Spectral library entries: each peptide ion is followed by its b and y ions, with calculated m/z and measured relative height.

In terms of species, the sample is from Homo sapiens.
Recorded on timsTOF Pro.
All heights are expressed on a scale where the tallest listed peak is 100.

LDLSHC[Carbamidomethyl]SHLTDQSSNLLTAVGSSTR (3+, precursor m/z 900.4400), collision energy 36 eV
606.321: 100 [y6]
475.711: 86 [b8++]
582.777: 85 [b10++]
507.252: 83 [y5]
768.387: 80 [y15++]
1293.614: 69 [y24++]
791.352: 62 [b14++]
747.836: 57 [b13++]
450.231: 55 [y4]
891.489: 51 [y9]
848.373: 49 [b15++]
1067.513: 49 [y20++]
1097.034: 48 [b20++]
904.915: 43 [b16++]
875.453: 29 [y17++]
1292.680: 26 [y13]
677.358: 24 [y7]
1047.500: 15 [b19++]
778.405: 12 [y8]

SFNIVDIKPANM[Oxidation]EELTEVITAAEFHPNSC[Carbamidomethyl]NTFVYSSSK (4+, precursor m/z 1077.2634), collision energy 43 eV
1023.455: 100 [y18++]
1416.163: 81 [y25++]
409.208: 69 [y7++]
349.151: 59 [b3]
1180.055: 58 [y21++]
1192.530: 55 [y10]
952.418: 52 [y16++]
676.330: 51 [b6]
814.362: 50 [y14++]
1130.521: 45 [y20++]
859.427: 43 [b15++]
987.936: 37 [y17++]
1131.072: 37 [b20++]
1295.100: 37 [y23++]
974.472: 36 [b17++]
462.235: 34 [b4]
802.885: 34 [b14++]
670.341: 33 [y6]
1073.979: 33 [y19++]
1080.548: 33 [b19++]
543.303: 32 [b10++]
1346.677: 26 [b12]
817.409: 20 [y7]
571.272: 19 [y5]
789.414: 18 [b7]
917.509: 18 [b8]
561.303: 17 [b5]
1480.685: 17 [y26++]
1244.576: 8 [y22++]

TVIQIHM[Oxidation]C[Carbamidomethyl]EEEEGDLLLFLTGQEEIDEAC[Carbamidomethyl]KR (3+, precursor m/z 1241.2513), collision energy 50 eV
534.282: 100 [y4]
774.870: 97 [y13++]
692.409: 79 [b6]
463.245: 77 [y3]
1018.030: 75 [y17++]
314.207: 74 [b3]
1194.577: 74 [b20++]
555.350: 67 [b5]
693.805: 67 [b11++]
1013.977: 64 [b17++]
844.351: 63 [b14++]
1020.478: 62 [y8]
1104.054: 62 [y19++]
1168.576: 60 [y20++]
1442.155: 54 [y24++]
1087.511: 52 [b18++]
442.266: 48 [b4]
848.404: 47 [y14++]
1640.744: 47 [y27++]
1584.202: 46 [y26++]
900.893: 44 [b15++]
904.946: 38 [y15++]
1334.600: 38 [y11]
1695.801: 33 [y14]
1149.521: 30 [y9]
957.435: 28 [b16++]
663.324: 23 [y5]
1435.648: 16 [y12]
1277.579: 13 [y10]
891.435: 11 [y7]

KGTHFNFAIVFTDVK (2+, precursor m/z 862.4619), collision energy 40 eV
708.393: 100 [y6]
571.299: 97 [b5]
462.256: 92 [y4]
821.477: 88 [y7]
361.208: 84 [y3]
246.181: 73 [y2]
1039.582: 69 [y9]
424.230: 68 [b4]
892.514: 62 [y8]
903.447: 62 [b8]
609.324: 61 [y5]
1262.668: 59 [b11]
1115.600: 50 [b10]
1478.743: 41 [b13]
832.410: 31 [b7]
1153.625: 31 [y10]
1016.531: 30 [b9]
1300.694: 27 [y11]
1363.716: 14 [b12]

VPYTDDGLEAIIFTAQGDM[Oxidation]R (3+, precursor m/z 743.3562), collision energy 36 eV
794.346: 100 [y7]
748.315: 61 [b7]
990.441: 58 [b9]
622.261: 52 [y5]
494.203: 42 [y4]
941.415: 40 [y8]
693.298: 40 [y6]
397.677: 38 [y7++]
1054.499: 33 [y9]
471.211: 26 [y8++]
576.266: 20 [b5]
1174.563: 19 [b11]
1061.479: 18 [b10]
322.154: 8 [y2]
861.399: 8 [b8]